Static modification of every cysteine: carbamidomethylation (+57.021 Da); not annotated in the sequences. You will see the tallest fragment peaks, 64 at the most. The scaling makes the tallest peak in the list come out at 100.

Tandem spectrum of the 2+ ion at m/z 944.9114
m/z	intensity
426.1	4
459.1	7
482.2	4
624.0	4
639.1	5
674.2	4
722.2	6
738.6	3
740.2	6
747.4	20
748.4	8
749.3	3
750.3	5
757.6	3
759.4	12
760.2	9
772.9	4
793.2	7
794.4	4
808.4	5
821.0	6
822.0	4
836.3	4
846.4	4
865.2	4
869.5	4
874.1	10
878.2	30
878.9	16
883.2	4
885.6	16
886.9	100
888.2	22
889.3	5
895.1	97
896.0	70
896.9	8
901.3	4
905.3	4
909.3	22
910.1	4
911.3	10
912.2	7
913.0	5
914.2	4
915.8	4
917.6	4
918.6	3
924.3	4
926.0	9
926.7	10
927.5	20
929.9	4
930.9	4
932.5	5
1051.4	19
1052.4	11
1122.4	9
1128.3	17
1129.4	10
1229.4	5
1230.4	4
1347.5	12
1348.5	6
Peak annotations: 759.4 [y6], 1051.4 [y8 +YE], 1122.4 [y9 +A], 1347.5 [y11 +PQ], 674.2 [y11^2], 808.4 [y13^2 +TS[Phospho]], 639.1 [b5], 750.3 [b6-17], 740.2 [b7-98], 1052.4 [y8 13C], 1348.5 [y11 13C]
Proposed peptides:
1. CLTS[Phospho]PQAYENQEQLK - 85%
2. CLT[Phospho]SPQAYENQEQLK - 10%
The peaks do not settle the modification site.
Elemental formula: C76H122N21O31PS
Explained intensity: 13%
Bond coverage: 6 of 14
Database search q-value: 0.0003
Source protein: Sodium/hydrogen exchanger 6 (Slc9a6, A1L3P4)

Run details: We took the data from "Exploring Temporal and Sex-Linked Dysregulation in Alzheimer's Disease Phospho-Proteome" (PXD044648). Organism(s): Mus musculus. Sample conditions: material: hippocampus; time: 9 months of age; extract: TiO2-enriched phosphopeptides. enzyme=trypsin. For these measurements the instrument was LTQ Orbitrap Elite and fragmentation was done by CID. The fragment scans are low resolution (about ±0.5 m/z).